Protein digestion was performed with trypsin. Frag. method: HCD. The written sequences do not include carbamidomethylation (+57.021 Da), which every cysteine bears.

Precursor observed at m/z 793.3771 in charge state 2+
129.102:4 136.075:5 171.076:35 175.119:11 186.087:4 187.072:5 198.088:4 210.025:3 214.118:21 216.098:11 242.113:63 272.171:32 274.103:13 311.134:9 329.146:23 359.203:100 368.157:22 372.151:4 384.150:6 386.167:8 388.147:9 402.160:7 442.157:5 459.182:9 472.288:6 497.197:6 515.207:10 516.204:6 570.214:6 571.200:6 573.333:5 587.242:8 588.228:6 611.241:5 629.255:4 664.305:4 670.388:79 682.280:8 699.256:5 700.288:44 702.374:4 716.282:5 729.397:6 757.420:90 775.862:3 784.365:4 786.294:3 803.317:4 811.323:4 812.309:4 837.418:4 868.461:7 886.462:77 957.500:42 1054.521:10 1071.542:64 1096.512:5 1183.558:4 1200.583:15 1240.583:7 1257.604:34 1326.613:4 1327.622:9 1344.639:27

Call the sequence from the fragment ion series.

Neutral precursor mass: 1584.740 Da, from m/z 793.3771 at charge 2+.

y series, C-terminal end first, starting from the mass of water plus a proton (19.018):
y1 175.119: +156.101 = R
y2 272.171: +97.052 = P
y3 359.203: +87.032 = S
y4 472.288: +113.085 = L/I
y5 573.333: +101.045 = T
y6 670.388: +97.055 = P
y7 757.420: +87.032 = S
y8 886.462: +129.042 = E
y9 957.500: +71.038 = A
y10 1071.542: +114.042 = N
y11 1200.583: +129.041 = E
y12 1257.604: +57.021 = G
y13 1344.639: +87.035 = S
From the final y ion to the whole peptide (MH+): 241.11 = an unresolved gap

The b ions, taken from the N-terminus, build up from a proton (1.007):
b? 171.076: +170.069 = an unresolved gap
b? 242.113: +71.037 = A
b? 329.146: +87.033 = S
b? 386.167: +57.021 = G
b? 515.207: +129.040 = E
b? 629.255: +114.048 = N
b? 700.288: +71.033 = A

What the steps support is [gap 170.069]ASGENAESPTLSPR; they leave the rest open. L is written for L/I.

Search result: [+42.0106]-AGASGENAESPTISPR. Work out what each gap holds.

Gap 170.069 -> [+42.0106]-AG (170.069)
The peptide's calculated mass is 1584.738 Da.

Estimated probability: 0.99
Peak labels: y_3 (359.203); y_7 (757.420); y_6 (670.388); y_8 (886.462); y_10 (1071.542); b_3 (242.113); b_8 (700.288); y_9 (957.500); b_2 (171.076); y_12 (1257.604); y_2 (272.171); y_13 (1344.639); b_4 (329.146); b_5-H2O (368.157); a_3 (214.118); y_11 (1200.583); internal-SGE (274.103); internal-GAS (216.098); y_1 (175.119); b_6 (515.207); y_10-NH3 (1054.521); b_4-H2O (311.134); internal-SGEN (388.147); y_13-NH3 (1327.622); b_8-H2O (682.280); b_5 (386.167); internal-NAES (402.160); y_12-NH3 (1240.583); y_4 (472.288); b_6-H2O (497.197); internal-GE (187.072); y_5 (573.333); b_7-H2O (611.241); y_11-NH3 (1183.558); precursor-H2O++ (784.365); internal-GENA (372.151); internal-GAS-H2O (198.088); internal-NA (186.087); b_7 (629.255); y_13-NH3++ (664.305); b_9-NH3 (812.309); b_9-H2O (811.323)